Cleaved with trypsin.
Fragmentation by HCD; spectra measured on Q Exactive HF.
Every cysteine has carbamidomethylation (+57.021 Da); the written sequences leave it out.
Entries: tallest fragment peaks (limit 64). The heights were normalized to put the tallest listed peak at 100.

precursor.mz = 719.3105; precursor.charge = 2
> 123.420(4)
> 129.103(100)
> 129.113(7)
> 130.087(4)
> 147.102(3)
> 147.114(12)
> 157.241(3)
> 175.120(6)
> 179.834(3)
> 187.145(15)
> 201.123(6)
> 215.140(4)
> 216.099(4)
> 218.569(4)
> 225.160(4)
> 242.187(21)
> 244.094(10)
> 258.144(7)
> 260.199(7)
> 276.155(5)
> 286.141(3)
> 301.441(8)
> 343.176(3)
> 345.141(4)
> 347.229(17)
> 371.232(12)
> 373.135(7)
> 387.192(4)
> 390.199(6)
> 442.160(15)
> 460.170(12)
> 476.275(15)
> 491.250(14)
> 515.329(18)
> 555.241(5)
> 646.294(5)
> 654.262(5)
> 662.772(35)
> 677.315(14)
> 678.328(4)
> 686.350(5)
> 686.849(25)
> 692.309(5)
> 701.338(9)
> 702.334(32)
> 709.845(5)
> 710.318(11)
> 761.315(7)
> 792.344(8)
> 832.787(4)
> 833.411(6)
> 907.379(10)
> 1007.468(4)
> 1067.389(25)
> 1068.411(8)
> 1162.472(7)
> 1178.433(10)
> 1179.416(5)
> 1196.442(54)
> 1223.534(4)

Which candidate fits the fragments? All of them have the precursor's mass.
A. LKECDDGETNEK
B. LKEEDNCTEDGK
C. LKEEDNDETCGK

The answer is A. Count of matched b and y ions: 15 for A, 6 for B and 6 for C.

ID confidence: 99%
Fragment matches: 129.103: y1-H2O; 1196.442: y10; 662.772: y11++; 1067.389: y9; 242.187: b2; 677.315: y6; 491.250: y4; 147.114: y1; 371.232: b3; 710.318: precursor-H2O++; 244.094: NE internal; 907.379: y8; 1178.433: y10-H2O; 792.344: y7; 761.315: b6; 258.144: y2-H2O; 1162.472: b10; 390.199: y3; 276.155: y2; 1179.416: y10-NH3; 646.294: b5; 654.262: y11-NH3++; 130.087: y1-NH3; 216.099: TN internal; 345.141: ETN internal; 225.160: b2-NH3